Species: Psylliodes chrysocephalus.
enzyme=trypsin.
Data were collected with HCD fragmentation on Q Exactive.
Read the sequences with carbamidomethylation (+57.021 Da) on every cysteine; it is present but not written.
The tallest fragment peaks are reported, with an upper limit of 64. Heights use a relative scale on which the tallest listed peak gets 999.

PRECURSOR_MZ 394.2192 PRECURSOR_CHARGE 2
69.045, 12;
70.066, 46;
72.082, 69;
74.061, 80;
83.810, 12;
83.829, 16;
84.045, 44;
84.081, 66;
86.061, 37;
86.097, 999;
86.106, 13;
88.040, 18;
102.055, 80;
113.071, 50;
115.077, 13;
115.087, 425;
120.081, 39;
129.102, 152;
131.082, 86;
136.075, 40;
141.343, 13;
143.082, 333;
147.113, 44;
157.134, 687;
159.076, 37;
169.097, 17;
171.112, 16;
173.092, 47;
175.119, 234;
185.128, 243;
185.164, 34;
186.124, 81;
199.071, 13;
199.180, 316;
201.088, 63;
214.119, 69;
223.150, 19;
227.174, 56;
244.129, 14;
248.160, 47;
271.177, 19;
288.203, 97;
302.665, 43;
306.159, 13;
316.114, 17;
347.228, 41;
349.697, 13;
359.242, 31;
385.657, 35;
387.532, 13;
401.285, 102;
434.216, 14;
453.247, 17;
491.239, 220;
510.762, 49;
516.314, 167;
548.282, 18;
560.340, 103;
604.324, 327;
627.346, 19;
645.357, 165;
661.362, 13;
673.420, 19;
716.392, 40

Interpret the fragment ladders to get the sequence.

Converting the precursor at m/z 394.2192 (2+) to neutral mass gives 786.424 Da.

y series (read from the C-terminus; start 19.018, water plus a proton):
y1 175.119: +156.101 = R
y2 288.203: +113.084 = L/I
y3 401.285: +113.082 = L/I
y4 516.314: +115.029 = D
y5 645.357: +129.043 = E
y6 716.392: +71.035 = A
How far from the last y ion to MH+? 71.04 = A

Matched peptide: AAEDLLR. Calculated mass: 786.424 Da. The steps do not tell L from I, so the letters chosen there are not shown by the ladders.

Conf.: firm, 99%
Assignments: y1 +R 175.119, y2 +L 288.203, y3 +L 401.285, y4 +D 516.314, y5 +E 645.357, y6 +A 716.392, b2 +AA 143.082, y2-NH3 271.177, y5-H2O 627.346, y6-H2O(2+) 349.697, a2 115.087, a3 244.129, internal AE-CO 173.092, internal LL-CO 199.180, internal AE 201.088, internal LL 227.174, internal AED 316.114, imm E-H2O 84.045, imm L/I 86.097, imm D 88.040, imm E 102.055